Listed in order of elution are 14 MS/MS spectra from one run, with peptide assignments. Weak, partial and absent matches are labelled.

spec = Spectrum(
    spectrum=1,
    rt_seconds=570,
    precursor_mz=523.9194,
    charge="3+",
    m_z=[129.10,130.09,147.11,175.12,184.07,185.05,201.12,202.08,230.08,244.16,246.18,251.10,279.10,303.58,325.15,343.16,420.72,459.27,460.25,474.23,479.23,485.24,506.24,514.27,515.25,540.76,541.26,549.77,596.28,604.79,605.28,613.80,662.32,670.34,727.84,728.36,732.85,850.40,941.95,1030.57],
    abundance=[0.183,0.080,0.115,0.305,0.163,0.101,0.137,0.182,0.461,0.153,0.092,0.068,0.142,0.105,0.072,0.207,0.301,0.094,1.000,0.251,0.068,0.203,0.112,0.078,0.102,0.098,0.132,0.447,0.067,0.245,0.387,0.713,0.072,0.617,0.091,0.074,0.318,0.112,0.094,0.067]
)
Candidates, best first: {"NDLQEEPTSSHRR as its M+1 isotope": "99%"}
Bonds covered: 7 of 12; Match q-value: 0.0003; Protein match: Leucine-rich PPR motif-containing protein, mitochondrial (LRPPRC, A0AAA9SR44); Taxon: Bos taurus
Assignments:
- y1, 175.12
- a2, 202.08
- b2, 230.08
- b3-H2O, 325.15
- b3, 343.16
- y7(2+), 420.72
- y8(2+), 485.24
- y9-H2O(2+), 540.76
- y9-NH3(2+), 541.26
- y9(2+), 549.77
- y10-H2O(2+), 604.79
- y10-NH3(2+), 605.28
- y10(2+), 613.80
- y11(2+), 670.34
- y12(2+), 727.84

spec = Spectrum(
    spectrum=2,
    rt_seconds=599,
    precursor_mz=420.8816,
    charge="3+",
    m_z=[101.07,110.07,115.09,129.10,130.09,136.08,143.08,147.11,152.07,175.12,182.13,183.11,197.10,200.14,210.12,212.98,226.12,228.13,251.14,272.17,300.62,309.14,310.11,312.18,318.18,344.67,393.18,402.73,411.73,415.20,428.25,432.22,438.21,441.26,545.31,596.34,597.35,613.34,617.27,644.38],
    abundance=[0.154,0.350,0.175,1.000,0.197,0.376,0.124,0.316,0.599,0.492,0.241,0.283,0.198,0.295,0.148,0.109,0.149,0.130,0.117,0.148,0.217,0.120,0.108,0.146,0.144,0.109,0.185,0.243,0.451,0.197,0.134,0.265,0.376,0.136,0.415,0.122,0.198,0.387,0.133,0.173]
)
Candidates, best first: {"KGDH[Oxidation]YVLNGNK": "45%"}
Assignments:
- Imm-H, 110.07
- y1-H2O, 129.10
- y1-NH3, 130.09
- Imm-Y, 136.08
- y1, 147.11
- b5-NH3(2+), 300.62
- b5(2+), 309.14
- y3, 318.18
- parent-NH3(3+), 415.20
- y4, 432.22
- y5, 545.31
- b5, 617.27
- y6, 644.38

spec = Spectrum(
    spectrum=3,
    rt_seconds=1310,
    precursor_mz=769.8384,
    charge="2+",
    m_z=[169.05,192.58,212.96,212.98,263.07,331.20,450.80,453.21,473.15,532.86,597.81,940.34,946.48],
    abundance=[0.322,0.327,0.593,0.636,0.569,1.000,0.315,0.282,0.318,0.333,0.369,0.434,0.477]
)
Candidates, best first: {"M[Oxidation]DEEAGQTSIEPSK as its M+1 isotope": "60%"}
Assignments:
- b2, 263.07
- y3, 331.20
- y9, 946.48

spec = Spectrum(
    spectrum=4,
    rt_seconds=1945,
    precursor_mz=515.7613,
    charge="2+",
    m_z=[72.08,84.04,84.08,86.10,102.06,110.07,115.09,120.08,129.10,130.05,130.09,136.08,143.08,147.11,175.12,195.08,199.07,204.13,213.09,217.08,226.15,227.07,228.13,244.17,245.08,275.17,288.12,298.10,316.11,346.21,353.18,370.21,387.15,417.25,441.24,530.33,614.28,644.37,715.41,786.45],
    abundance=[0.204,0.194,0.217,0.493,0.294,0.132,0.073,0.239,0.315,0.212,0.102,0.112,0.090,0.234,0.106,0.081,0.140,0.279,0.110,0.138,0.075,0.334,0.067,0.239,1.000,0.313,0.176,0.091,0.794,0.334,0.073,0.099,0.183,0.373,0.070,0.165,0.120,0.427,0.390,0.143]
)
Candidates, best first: {"[Formyl]-SEAANLAAAGK": "85%"}
Bonds covered: 9 of 10; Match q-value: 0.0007; Protein match: ATP synthase F(1) complex subunit gamma, mitochondrial (ATP5F1C, P05631); Taxon: Bos taurus
Assignments:
- Imm-E-H2O, 84.04
- Imm-K-NH3, 84.08
- Imm-L/I, 86.10
- Imm-E, 102.06
- internal AA-CO, 115.09
- y1-H2O, 129.10
- y1-NH3, 130.09
- internal AA, 143.08
- y1, 147.11
- y2, 204.13
- a2, 217.08
- b2-H2O, 227.07
- internal NL, 228.13
- b2, 245.08
- y3, 275.17
- a3, 288.12
- b3-H2O, 298.10
- b3, 316.11
- y4, 346.21
- internal AANL, 370.21
- b4, 387.15
- y5, 417.25
- y6, 530.33
- b6, 614.28
- y7, 644.37
- y8, 715.41
- y9, 786.45

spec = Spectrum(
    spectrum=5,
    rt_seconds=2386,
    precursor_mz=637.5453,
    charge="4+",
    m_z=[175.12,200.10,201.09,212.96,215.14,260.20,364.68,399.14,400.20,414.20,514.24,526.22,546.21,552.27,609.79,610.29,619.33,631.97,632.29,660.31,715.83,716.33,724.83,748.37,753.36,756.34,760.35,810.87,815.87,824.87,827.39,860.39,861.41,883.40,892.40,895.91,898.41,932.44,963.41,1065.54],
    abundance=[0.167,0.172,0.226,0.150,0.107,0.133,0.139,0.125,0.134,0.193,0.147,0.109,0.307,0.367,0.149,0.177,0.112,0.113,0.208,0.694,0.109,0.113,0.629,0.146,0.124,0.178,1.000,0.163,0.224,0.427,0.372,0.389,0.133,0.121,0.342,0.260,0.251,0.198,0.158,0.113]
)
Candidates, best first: {"C[Propionamide]SHFPLAAEAETDSERQEEAVR as its M+1 isotope": "99%"}
Bonds covered: 11 of 21; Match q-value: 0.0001; Protein match: BH3-interacting domain death agonist (BID, F6QP63); Taxon: Bos taurus
Assignments:
- y1, 175.12
- internal AE, 201.09
- b3, 399.14
- b7(2+), 414.20
- b9(2+), 514.24
- b4, 546.21
- y9(2+), 552.27
- y10(2+), 609.79
- y10(2+) 13C, 610.29
- y11(2+), 660.31
- y12-H2O(2+), 715.83
- y12-NH3(2+), 716.33
- y12(2+), 724.83
- b6, 756.34
- y13(2+), 760.35
- y14-H2O(2+), 815.87
- y14(2+), 824.87
- b7, 827.39
- y15(2+), 860.39
- y16(2+), 895.91
- b8, 898.41
- b17-H2O(2+), 963.41

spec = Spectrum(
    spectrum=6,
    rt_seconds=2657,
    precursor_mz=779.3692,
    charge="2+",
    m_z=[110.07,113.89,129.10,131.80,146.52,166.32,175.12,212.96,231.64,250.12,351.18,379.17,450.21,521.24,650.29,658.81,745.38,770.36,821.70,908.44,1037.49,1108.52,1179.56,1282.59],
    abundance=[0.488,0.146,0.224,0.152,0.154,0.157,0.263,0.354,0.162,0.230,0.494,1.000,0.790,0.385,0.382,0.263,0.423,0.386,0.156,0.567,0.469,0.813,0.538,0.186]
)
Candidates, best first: {"[Formyl]-VGGHAAEYGAEALER": "85%"}
Bonds covered: 7 of 14; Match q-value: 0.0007
Assignments:
- Imm-H, 110.07
- y1, 175.12
- a4, 351.18
- b4, 379.17
- b5, 450.21
- b6, 521.24
- b7, 650.29
- y12(2+), 658.81
- y7, 745.38
- parent-H2O(2+), 770.36
- y8, 908.44
- y9, 1037.49
- y10, 1108.52
- y11, 1179.56

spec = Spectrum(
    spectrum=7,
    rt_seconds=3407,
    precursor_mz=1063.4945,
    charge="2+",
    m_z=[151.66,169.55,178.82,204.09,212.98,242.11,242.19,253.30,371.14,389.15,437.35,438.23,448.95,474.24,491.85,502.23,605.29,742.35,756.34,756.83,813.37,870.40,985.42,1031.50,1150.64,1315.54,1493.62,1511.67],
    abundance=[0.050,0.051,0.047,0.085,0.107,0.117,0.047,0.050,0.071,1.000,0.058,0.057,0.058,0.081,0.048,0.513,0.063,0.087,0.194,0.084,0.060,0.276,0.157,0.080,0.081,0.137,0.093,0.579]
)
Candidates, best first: {"[Formyl]-NVM[Oxidation]LLPVGSADDGAHSQNEK": "90%"}
Bonds covered: 10 of 19; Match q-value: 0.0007; Protein match: Cytosolic non-specific dipeptidase (CNDP2, Q3ZC84); Taxon: Bos taurus
Assignments:
- b2, 242.11
- b3-H2O, 371.14
- b3, 389.15
- a4, 474.24
- b4, 502.23
- y5, 605.29
- y6, 742.35
- y15(2+), 756.34
- y7, 813.37
- y8, 870.40
- y9, 985.42
- y13, 1315.54
- y15, 1511.67

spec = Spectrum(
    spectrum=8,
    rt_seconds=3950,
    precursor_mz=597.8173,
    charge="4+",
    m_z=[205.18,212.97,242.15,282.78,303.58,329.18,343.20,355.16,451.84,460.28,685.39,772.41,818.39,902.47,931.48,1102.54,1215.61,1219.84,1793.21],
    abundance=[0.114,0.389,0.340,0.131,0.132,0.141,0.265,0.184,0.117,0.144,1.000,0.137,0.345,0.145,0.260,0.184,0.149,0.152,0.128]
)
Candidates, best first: {"AKEVGADFILQISNESPQEIAK as its M+1 isotope": "90%"}
Bonds covered: 8 of 21; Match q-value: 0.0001; Protein match: Sorbitol dehydrogenase (SORD, Q58D31); Taxon: Bos taurus
Assignments:
- internal LQ, 242.15
- b3, 329.18
- y6(2+), 343.20
- internal PQE, 355.16
- y4, 460.28
- y6, 685.39
- y7, 772.41
- b8, 818.39
- b9, 931.48
- y10, 1102.54
- y11, 1215.61

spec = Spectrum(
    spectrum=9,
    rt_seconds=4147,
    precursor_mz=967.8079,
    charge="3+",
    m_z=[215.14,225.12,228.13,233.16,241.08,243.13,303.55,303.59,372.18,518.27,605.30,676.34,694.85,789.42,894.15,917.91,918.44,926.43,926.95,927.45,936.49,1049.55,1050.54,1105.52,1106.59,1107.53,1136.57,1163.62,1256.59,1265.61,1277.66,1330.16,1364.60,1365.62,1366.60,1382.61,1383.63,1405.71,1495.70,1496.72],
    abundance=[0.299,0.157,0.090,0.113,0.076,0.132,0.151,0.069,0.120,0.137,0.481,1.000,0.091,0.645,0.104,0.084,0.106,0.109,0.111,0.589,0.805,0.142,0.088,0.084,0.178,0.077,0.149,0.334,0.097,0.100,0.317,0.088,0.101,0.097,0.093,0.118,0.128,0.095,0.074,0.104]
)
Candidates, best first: {"ELEEETGLHTGWIQNGGLFIASSQQR as its M+1 isotope": "45%", "ELEEETGLHTGWIQ[Deamidated]NGGLFIASSQQR": "40%"}
Either deamidation, or the instrument picked a heavier isotope.
Protein match: Sarcosine dehydrogenase (SARDH, E1BB28); Taxon: Bos taurus
Assignments under the best match:
- a2, 215.14
- b2-H2O, 225.12
- internal GGL, 228.13
- b2, 243.13
- b3, 372.18
- y4, 518.27
- y5, 605.30
- y6, 676.34
- y13-NH3(2+), 694.85
- y7, 789.42
- b17-NH3(2+), 917.91
- b17(2+), 926.43
- y8, 936.49
- y9, 1049.55
- y10, 1106.59
- y11, 1163.62
- y12, 1277.66
- b12-H2O, 1364.60
- b12, 1382.61
- y13, 1405.71
- b13, 1495.70

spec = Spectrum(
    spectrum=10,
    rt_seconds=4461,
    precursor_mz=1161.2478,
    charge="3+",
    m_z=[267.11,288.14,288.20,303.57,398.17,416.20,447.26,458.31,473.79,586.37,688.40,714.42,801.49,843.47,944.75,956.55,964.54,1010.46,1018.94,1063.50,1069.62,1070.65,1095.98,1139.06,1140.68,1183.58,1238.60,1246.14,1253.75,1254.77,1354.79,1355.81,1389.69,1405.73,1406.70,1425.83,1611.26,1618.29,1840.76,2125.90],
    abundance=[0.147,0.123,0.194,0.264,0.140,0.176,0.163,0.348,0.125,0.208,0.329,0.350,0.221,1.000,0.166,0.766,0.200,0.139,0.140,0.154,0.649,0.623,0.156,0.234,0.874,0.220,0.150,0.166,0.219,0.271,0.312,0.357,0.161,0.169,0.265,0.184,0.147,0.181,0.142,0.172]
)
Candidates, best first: {"LC[Propionamide]QPEGIHIC[Propionamide]DGTEAENTATLALLEQQGLIR as its M+3 isotope": "60%", "LC[Propionamide]QPEGIHIC[Propionamide]DGTEAEN[Deamidated]TATLALLEQQGLIR as its M+2 isotope": "25%"}
Either deamidation, or the instrument picked a heavier isotope.
Protein match: Phosphoenolpyruvate carboxykinase [GTP], mitochondrial (PCK2, F1MDS3); Taxon: Bos taurus
Assignments under the best match:
- b2, 288.14
- y2, 288.20
- b3, 416.20
- y4, 458.31
- y5, 586.37
- y6, 714.42
- y7, 843.47
- y8, 956.55
- b18-NH3(2+), 1018.94
- y9, 1069.62
- y10, 1140.68
- y11, 1253.75
- y12, 1354.79
- y12 13C, 1355.81
- y13, 1425.83

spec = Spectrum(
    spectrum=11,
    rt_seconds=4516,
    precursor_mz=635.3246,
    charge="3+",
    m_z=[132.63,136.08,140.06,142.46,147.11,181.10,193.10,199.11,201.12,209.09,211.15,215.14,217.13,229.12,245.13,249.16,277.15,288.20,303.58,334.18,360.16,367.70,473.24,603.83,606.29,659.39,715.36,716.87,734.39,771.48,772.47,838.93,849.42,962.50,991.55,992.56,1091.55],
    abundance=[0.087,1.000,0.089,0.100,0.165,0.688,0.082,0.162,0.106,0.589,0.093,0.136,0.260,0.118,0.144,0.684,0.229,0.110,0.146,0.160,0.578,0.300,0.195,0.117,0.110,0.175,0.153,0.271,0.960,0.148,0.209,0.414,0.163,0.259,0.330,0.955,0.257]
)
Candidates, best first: {"EPPFDLIELDPNRYGK as its M+1 isotope": "90%"}
Bonds covered: 7 of 15; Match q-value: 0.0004; Protein match: Dimethylglycine dehydrogenase (DMGDH, F1MDJ6); Taxon: Bos taurus
Assignments:
- Imm-Y, 136.08
- y1, 147.11
- a2, 199.11
- internal DL-CO, 201.12
- b2-H2O, 209.09
- internal PF-CO, 217.13
- internal DL, 229.12
- internal PF, 245.13
- internal PFD, 360.16
- y6(2+), 367.70
- y8-NH3(2+), 473.24
- internal PFDLIE, 715.36
- y12(2+), 716.87
- y6, 734.39
- y14(2+), 838.93
- y7, 849.42
- y8, 962.50
- y9, 1091.55

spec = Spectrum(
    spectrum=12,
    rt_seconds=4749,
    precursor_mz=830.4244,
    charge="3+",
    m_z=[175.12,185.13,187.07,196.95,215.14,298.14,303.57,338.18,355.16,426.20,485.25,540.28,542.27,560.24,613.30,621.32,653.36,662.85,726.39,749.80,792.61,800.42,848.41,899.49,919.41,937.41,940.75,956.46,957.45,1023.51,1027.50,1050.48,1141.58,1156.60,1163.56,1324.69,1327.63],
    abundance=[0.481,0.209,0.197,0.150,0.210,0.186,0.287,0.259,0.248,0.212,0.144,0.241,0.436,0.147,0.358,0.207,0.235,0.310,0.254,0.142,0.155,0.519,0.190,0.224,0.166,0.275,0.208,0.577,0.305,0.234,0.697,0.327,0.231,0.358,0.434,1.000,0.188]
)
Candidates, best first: {"EEGAGGPGGGPALLPAEGAVFLTTYR as its M+2 isotope": "90%"}
Bonds covered: 10 of 25; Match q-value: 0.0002; Protein match: SET binding factor 1 (SBF1, A0A3Q1M4Y7); Taxon: Bos taurus
Assignments:
- y1, 175.12
- internal AL, 185.13
- internal EG, 187.07
- internal LT, 215.14
- internal PAE, 298.14
- y2, 338.18
- internal PAEG, 355.16
- internal PAEGA, 426.20
- y4, 540.28
- y5, 653.36
- y12(2+), 662.85
- y6, 800.42
- y7, 899.49
- b12-H2O, 919.41
- b12, 937.41
- b13, 1050.48
- y10, 1156.60
- b14, 1163.56
- y12, 1324.69

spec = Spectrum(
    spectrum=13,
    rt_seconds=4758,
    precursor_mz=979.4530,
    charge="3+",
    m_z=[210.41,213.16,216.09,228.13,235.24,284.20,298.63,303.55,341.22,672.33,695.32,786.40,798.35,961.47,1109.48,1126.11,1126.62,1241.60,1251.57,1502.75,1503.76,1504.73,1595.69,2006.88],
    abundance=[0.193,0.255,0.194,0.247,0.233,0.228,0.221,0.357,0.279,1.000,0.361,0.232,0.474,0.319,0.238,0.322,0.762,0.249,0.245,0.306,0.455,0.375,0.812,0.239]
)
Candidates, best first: {"AMAETFYLSNIVPQNFDNNAGYWNR as its M+1 isotope": "60%"}
Assignments:
- y5, 695.32
- y13(2+), 798.35
- y16(2+), 961.47
- y9, 1109.48
- b11, 1241.60
- y13, 1595.69

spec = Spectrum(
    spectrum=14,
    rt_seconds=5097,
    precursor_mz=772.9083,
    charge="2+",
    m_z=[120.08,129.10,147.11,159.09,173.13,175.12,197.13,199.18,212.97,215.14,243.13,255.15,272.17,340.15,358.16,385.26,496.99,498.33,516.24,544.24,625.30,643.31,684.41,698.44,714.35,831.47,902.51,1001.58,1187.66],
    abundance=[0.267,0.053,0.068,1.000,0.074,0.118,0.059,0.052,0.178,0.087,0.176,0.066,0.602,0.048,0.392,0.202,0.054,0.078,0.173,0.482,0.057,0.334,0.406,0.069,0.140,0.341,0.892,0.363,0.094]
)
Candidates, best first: {"[Formyl]-TIDWVAFGEIIPR": "90%"}
Bonds covered: 9 of 12; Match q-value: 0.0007
Assignments:
- Imm-F, 120.08
- Imm-W, 159.09
- y1, 175.12
- a2, 215.14
- b2, 243.13
- y2-NH3, 255.15
- y2, 272.17
- b3-H2O, 340.15
- b3, 358.16
- y3, 385.26
- a4, 516.24
- b4, 544.24
- b5-H2O, 625.30
- b5, 643.31
- y6, 684.41
- b6, 714.35
- y7, 831.47
- y8, 902.51
- y9, 1001.58
- y10, 1187.66

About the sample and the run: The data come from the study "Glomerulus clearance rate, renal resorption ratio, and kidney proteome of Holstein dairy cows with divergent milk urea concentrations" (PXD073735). Organism(s): Bos taurus. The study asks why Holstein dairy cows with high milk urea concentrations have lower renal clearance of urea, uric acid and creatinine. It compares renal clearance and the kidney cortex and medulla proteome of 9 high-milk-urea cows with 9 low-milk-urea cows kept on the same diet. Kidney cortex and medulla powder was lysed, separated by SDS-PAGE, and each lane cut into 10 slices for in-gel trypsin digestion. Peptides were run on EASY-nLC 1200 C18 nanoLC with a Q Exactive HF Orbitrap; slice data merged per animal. The sample: strain: German Holstein; material: kidney cortex and medulla; medium: total mixed ration, 15% crude protein. The digest was prepared with trypsin. MS instrument: Q Exactive HF.